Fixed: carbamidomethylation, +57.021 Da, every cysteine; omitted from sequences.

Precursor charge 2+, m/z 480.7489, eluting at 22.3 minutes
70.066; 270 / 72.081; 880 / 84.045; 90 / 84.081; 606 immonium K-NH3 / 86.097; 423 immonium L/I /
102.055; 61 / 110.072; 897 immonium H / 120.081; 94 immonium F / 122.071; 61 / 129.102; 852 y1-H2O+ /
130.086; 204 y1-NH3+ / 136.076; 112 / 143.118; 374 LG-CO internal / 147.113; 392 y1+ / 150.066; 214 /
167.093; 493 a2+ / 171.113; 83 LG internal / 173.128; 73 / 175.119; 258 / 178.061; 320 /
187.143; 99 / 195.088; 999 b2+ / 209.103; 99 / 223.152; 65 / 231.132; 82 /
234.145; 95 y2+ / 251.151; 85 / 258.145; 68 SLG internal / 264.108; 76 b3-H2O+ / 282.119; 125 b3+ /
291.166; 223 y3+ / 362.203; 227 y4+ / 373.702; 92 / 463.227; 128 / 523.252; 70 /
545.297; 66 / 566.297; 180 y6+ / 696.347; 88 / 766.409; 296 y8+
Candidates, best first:
  GHSLGFAGSK: 99%
Formula: C42H65N13O13
Precursor mass error: +0.8 ppm
Intensity explained: 68%
Backbone bonds with an ion: 7 of 9
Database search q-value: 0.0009
Taxon: Dreissena polymorpha
Measured neutral mass: 959.483 Da

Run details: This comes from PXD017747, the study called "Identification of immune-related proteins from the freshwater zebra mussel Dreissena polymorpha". The specimen is from Dreissena polymorpha. The sample was digested using trypsin. Spectra from Q Exactive HF.